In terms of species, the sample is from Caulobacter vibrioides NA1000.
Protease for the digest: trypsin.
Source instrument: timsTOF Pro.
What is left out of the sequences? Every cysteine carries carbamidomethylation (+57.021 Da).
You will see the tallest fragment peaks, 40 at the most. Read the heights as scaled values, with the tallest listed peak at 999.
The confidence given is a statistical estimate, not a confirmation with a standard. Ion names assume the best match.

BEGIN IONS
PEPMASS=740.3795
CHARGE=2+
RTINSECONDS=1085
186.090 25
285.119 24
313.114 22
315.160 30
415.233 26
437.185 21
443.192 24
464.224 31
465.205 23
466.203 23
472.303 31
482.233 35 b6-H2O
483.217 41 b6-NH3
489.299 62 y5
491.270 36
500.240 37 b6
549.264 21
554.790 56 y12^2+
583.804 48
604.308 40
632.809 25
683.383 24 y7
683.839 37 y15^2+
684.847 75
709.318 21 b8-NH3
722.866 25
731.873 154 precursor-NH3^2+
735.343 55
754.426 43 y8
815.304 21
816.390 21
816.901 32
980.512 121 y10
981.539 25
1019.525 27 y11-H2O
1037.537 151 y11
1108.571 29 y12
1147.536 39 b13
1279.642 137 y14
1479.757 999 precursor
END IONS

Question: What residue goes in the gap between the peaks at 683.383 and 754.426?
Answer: The gap is 71.043, which matches alanine (A), residue mass 71.037.

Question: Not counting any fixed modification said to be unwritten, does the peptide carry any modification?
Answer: No modification to report.

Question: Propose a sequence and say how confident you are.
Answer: LSNGAGPEAGHGVSVK (confident, 99%)